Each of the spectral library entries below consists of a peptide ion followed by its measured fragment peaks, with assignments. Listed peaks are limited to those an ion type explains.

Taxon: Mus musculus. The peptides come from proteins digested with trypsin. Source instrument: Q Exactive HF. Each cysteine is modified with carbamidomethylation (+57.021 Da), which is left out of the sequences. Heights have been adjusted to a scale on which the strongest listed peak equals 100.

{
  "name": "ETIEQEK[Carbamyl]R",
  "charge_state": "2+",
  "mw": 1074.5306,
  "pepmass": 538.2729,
  "Mz": [86.097,175.120,346.218,475.262,603.322,715.349,732.369],
  "intensity": [100.0,16.3,15.2,21.2,30.0,22.0,20.5],
  "assignment": ["imm(L/I)","y1","y2","y3","y4","y5-17","y5"]
}
Certainty: highly likely, 90%

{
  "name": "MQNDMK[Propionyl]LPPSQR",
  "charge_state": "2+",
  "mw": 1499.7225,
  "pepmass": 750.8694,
  "Mz": [104.053,175.119,260.106,374.152,487.263,489.176,545.242,567.289,584.313,697.396,881.521,1012.558,1241.620,1242.628],
  "intensity": [11.4,10.0,16.2,7.8,8.4,8.5,7.1,13.2,100.0,20.7,13.5,10.6,10.7,10.7],
  "assignment": ["imm(M)","y1","b2","b3","y4","b4","internal-NDMK[Propionyl]","y5-17","y5","y6","y7","y8","y10","y10 isotope"]
}
Certainty: highly likely, 90%